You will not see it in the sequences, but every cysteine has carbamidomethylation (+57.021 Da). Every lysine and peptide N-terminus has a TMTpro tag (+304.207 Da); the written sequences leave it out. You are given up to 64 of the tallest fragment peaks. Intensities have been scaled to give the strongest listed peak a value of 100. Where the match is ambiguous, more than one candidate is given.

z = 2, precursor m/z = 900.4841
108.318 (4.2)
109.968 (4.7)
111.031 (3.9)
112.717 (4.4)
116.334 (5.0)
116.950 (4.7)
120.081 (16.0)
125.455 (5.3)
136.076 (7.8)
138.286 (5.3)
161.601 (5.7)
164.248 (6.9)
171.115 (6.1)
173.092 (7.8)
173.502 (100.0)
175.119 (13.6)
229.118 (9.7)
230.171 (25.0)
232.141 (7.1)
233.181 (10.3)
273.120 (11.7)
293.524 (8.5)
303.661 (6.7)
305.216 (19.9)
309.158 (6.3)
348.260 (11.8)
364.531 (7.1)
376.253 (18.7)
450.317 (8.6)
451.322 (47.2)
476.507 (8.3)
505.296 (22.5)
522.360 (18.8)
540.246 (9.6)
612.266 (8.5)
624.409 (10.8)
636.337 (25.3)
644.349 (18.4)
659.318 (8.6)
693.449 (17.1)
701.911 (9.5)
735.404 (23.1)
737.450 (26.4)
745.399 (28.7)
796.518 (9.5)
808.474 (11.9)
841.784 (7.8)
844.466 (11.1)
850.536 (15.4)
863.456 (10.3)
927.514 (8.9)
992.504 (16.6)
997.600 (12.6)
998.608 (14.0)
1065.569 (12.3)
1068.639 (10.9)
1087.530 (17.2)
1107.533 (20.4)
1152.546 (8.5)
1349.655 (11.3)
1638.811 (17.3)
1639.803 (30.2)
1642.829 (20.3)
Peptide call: AQ(deam)MVQEDLEK 99%
Theoretical neutral mass: 1798.9632 Da
Mass error: -5.3 ppm
Bonds covered: 8 of 9
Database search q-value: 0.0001
Protein: Moesin (Msn, P26041)
Residues: 449-458
Taxon: Mus musculus
Order taken from the database: L8-E9
Peak annotations: 305.216 (whole tag) | 348.260 (a1) | 376.253 (b1) | 451.322 (y1) | 505.296 (b2) | 636.337 (b3) | 693.449 (y3) | 735.404 (b4) | 808.474 (y4) | 863.456 (b5) | 992.504 (b6) | 1065.569 (y6) | 1107.533 (b7) | 1349.655 (b9)

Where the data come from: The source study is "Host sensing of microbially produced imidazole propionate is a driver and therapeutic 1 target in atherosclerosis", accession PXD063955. Organism: Mus musculus. Proteolytic enzyme: trypsin. Acquisition: HCD on Orbitrap Fusion.